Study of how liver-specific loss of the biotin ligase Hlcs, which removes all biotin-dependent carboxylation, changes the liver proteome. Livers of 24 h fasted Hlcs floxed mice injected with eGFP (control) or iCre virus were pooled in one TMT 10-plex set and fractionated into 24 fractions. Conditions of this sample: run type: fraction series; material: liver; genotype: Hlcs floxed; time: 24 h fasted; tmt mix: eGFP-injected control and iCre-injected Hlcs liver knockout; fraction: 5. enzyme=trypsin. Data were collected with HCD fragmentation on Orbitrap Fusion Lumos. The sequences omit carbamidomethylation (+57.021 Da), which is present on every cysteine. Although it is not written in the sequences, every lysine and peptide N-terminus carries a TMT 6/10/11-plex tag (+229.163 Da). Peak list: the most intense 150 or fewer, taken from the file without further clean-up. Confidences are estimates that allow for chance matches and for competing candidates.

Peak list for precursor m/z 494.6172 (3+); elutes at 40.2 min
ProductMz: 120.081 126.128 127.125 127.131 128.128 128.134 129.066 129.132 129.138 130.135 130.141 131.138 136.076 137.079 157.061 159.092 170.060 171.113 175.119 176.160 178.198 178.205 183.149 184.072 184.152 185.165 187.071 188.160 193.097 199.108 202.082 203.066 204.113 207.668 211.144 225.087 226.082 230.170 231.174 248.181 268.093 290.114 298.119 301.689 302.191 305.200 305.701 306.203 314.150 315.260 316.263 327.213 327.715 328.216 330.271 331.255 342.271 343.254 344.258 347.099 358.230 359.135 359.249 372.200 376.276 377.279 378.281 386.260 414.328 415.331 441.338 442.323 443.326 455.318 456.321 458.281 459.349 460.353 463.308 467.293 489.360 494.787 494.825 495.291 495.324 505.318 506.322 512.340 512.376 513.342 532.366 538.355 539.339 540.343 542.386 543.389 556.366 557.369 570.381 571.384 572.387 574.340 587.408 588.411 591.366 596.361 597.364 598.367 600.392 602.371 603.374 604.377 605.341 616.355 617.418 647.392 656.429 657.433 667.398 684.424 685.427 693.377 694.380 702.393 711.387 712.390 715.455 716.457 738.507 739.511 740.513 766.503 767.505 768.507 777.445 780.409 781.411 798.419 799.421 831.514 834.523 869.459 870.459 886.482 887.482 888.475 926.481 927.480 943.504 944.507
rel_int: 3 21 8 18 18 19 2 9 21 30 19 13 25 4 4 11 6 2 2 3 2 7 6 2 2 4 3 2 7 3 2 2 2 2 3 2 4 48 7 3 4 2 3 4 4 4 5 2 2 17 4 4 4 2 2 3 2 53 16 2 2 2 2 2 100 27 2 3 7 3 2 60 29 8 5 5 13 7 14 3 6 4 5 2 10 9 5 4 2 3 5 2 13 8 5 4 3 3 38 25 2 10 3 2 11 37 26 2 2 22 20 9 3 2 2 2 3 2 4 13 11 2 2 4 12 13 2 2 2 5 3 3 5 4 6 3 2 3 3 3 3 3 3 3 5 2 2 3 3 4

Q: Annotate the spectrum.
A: y1 +K 376.276, y2 +Y 539.339, y3 +G 596.361, y4 +N[Deamidated] 711.387, y5 +S 798.419, b1 +I 343.254, b2 +V 442.323, b3 +Q 570.381, b4 +N 684.424, b6 +SN[Deamidated] 886.482, b7 +G 943.504, y1-NH3 359.249, y4-H2O 693.377, y5-H2O 780.409, b4-NH3 667.398, b6-NH3 869.459, b7-NH3 926.481, a1 315.260, a2 414.328, a3 542.386, a4 656.429, int. NS-H2O 184.072, int. NS 202.082, int. SN[Deamidated] 203.066, imm(Y) 136.076, tag ion 230.170, reporter 126.128, reporter 127.125, reporter 127.131, reporter 128.128, reporter 128.134, reporter 129.132, reporter 129.138, reporter 130.135, reporter 130.141, reporter 131.138, imm(Y)+i 137.079, tag ion+i 231.174, a1+i 316.263, b1+i 344.258, y1+i 377.279, y1+2i 378.281, a2+i 415.331, b2+i 443.326, y2+i 540.343, a3+i 543.389, b3+i 571.384, b3+2i 572.387, y3+i 597.364, y3+2i 598.367, a4+i 657.433, b4+i 685.427, y4-H2O+i 694.380, y5-H2O+i 781.411, y5+i 799.421, b6-NH3+i 870.459

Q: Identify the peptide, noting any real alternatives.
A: IVQNSN[Deamidated]GYK 99%